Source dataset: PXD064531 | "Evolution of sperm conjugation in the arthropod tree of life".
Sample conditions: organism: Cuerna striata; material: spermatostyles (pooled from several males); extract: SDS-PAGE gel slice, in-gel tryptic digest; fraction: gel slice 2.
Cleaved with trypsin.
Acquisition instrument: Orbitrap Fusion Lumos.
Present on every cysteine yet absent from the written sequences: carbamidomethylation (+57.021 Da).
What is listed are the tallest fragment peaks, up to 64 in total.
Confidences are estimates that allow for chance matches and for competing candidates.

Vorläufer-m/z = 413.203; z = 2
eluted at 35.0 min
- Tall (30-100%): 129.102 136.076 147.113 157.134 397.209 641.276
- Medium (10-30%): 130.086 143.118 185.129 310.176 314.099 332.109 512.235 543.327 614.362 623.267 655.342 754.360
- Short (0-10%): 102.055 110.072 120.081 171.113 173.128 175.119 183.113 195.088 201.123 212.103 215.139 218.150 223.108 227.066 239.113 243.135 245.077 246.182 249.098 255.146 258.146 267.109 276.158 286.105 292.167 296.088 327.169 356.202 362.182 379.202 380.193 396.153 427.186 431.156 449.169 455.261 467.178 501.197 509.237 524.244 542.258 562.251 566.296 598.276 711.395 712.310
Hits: {"ALEDSYK": "very high"}
Modifications: none; Intensity explained: 68%; Backbone bonds with an ion: 6 of 6; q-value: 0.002
Peaks accounted for:
| m/z | ion |
|---|---|
| 147.113 | y(1) |
| 310.176 | y(2) |
| 397.209 | y(3) |
| 512.235 | y(4) |
| 641.276 | y(5) |
| 754.360 | y(6) |
| 185.129 | b(2) |
| 129.102 | y(1)-18 |
| 130.086 | y(1)-17 |
| 292.167 | y(2)-18 |
| 379.202 | y(3)-18 |
| 623.267 | y(5)-18 |
| 157.134 | a(2) |
| 215.139 | int LE-28 |
| 227.066 | int ED-18 |
| 243.135 | int LE |
| 245.077 | int ED |
| 314.099 | int EDS-18 |
| 332.109 | int EDS |
| 102.055 | immonium E |
| 136.076 | immonium Y |